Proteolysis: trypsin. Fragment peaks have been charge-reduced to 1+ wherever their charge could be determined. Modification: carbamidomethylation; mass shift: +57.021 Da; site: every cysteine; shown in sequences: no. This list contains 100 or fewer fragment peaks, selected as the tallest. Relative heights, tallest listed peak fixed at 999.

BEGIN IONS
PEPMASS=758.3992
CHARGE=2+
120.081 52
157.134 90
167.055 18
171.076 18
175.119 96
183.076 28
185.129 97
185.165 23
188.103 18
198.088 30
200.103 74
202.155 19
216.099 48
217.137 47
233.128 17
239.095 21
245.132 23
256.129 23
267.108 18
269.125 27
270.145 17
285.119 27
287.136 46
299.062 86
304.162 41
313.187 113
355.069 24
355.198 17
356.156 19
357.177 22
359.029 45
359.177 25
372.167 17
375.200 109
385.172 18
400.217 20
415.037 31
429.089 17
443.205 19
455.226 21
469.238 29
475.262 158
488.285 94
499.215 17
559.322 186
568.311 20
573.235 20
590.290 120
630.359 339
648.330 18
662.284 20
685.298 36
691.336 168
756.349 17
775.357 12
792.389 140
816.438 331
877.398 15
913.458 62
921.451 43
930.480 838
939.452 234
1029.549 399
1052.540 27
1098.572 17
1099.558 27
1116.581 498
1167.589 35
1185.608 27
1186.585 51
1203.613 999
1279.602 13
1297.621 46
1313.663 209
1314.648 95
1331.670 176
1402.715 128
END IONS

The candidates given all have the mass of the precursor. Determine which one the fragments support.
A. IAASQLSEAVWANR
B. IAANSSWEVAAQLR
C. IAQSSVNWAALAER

Answer: C
Ion matches (b and y): 4 for A, 4 for B and 16 for C.

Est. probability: 99%
Annotation: y11+ (1203.61), y8+ (930.48), y10+ (1116.58), y9+ (1029.55), y6+ (630.36), y7+ (816.44), y12-H2O+ (1313.66), y5+ (559.32), y12+ (1331.67), y13+ (1402.72), b3+ (313.19), y3+ (375.20), b2+ (185.13), y1+ (175.12), y12-NH3+ (1314.65), y4+ (488.29), a2+ (157.13), int(AQ) (200.10), y8-NH3+ (913.46), y11-NH3+ (1186.59), int(QS) (216.10), y2-NH3+ (287.14), y2+ (304.16), int(QS-H2O) (198.09), b5-H2O+ (469.24), y11-H2O+ (1185.61), y10-NH3+ (1099.56), b4+ (400.22), b6-H2O+ (568.31), int(NWAA) (443.21), int(QS-CO) (188.10), y10-H2O+ (1098.57), int(NWA) (372.17)